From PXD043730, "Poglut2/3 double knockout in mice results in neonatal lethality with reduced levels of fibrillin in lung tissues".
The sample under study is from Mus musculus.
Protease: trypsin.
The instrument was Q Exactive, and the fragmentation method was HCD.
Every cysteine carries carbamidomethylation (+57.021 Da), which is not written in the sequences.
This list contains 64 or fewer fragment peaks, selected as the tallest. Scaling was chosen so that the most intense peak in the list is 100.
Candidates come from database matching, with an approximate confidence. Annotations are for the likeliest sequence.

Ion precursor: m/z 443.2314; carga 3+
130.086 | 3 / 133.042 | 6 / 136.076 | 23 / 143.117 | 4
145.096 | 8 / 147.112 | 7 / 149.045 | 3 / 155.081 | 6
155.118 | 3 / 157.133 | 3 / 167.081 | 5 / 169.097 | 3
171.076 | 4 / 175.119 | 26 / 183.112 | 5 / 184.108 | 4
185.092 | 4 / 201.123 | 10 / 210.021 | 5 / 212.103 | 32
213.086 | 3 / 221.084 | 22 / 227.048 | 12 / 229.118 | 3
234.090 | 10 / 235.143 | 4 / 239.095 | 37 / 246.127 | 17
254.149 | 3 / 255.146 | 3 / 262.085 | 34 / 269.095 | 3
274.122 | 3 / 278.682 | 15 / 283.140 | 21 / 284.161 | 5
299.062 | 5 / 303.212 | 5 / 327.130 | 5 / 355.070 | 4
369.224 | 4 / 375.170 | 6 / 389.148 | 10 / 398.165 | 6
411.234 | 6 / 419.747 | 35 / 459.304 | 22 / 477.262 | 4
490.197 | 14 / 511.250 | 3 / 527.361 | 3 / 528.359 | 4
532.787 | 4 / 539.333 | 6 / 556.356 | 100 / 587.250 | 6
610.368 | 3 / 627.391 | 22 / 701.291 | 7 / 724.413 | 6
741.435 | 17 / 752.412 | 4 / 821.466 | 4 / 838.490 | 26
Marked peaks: y1 at 175.119, y2 at 303.212, y4 at 459.304, y5 at 556.356, y5++ at 278.682, y6 at 627.391, y7 at 741.435, y8 at 838.490, y8++ at 419.747, y9++ at 477.262, b2 at 262.085, b3 at 375.170, b4 at 490.197, b5 at 587.250, b6 at 701.291, y5-NH3 at 539.333, y6-NH3 at 610.368, y7-NH3 at 724.413, y8-NH3 at 821.466, y8-NH3++ at 411.234, a2 at 234.090, int. PG at 155.081, int. AP at 169.097, int. PN-CO at 184.108, int. DP-CO at 185.092, int. LD-CO at 201.123, int. PN at 212.103, int. DP at 213.086, int. LD at 229.118, int. CL-CO at 246.127, int. PGV at 254.149, int. CL at 274.122, int. PNA at 283.140, int. DPN at 327.130, int. CLD at 389.148, int. DPNA at 398.165, C(cam) immonium at 133.042
Call: TCLDPNAPGVKR
Estimated confidence: 99%
Also possible: none close
Molecular formula: C55H94N18O18S
Calculated mass: 1326.6714 Da
Error: +0.7 ppm
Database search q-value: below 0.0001
Protein: Chemokine subfamily B Cys-X-Cys (Ppbp, Q9EQI5)
Stretches of unproven order: T1-C2, G9-V10